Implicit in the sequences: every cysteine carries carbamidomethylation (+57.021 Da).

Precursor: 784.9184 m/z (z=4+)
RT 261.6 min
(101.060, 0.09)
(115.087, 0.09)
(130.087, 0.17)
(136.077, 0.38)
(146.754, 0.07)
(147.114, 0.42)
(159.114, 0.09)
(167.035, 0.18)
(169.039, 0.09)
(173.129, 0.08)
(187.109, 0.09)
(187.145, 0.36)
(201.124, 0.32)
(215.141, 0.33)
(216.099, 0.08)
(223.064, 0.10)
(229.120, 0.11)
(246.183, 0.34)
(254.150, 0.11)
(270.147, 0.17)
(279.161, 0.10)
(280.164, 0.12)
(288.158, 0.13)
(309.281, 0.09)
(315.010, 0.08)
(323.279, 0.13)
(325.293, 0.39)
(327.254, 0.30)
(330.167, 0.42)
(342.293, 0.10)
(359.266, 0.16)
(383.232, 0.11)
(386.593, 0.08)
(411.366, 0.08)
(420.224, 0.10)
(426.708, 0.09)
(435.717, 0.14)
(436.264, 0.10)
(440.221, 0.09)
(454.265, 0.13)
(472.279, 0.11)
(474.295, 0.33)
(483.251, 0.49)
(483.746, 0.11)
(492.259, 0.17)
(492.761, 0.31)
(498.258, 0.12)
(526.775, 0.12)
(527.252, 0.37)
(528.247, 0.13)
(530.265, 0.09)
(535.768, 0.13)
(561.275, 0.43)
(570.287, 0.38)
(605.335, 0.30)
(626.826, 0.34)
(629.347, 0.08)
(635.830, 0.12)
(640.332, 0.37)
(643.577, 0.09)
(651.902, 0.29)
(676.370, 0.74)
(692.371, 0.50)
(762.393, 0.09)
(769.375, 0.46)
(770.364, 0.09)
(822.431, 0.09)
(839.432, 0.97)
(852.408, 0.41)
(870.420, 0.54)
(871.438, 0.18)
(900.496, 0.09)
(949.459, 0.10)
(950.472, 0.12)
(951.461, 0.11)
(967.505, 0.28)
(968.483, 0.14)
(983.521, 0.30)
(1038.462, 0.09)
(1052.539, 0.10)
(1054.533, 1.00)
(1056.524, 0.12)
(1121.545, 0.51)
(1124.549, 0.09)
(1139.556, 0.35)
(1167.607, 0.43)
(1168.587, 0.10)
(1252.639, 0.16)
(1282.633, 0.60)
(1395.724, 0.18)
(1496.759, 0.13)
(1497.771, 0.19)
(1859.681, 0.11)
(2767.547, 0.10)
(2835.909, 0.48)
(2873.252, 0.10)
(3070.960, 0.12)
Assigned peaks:
147.11,y1 +K
246.18,y2 +V
359.27,y3 +I
474.30,y4 +D
605.34,y5 +M
676.37,y6 +A
839.43,y7 +Y
420.22,y7++
967.51,y8 +Q
1054.53,y9 +S
1167.61,y10 +L
1282.63,y11 +D
1395.72,y12 +L
1496.76,y13 +T
527.25,b5
640.33,b6 +I
769.38,b7 +E
870.42,b8 +T
983.52,b9 +I
130.09,y1-NH3
950.47,y8-NH3
852.41,b8-H2O
1052.54,b10-H2O
1139.56,b11-H2O
1252.64,b12-H2O
159.11,int(SV-CO)
173.13,int(IS-CO)
187.11,int(SV)
187.15,int(TI-CO)
201.12,int(IS)
215.14,int(TI)
216.10,int(SQ)
229.12,int(LD)
270.15,int(ISS-H2O)
288.16,int(ISS)
330.17,int(TLD)
136.08,immonium Y
1497.77,y13 M+1
Peptide: SPENVIETISSLLASVTLDLSQYAMDIVK
Match probability: 0.95
PTMs: none; Formula: C138H230N32O48S; Calculated monoisotopic mass: 3135.6261 Da; Error: +5.9 ppm; Backbone bonds with an ion: 18 of 28; From protein: Stalled ribosome sensor GCN1 (GCN1, Q92616); Observed mass: 3135.644 Da

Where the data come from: Sample origin: Homo sapiens. Experimental condition: material: cell line; clinical group: cervical cancer; strain: ME180. Digested with trypsin. The fragments were produced by HCD.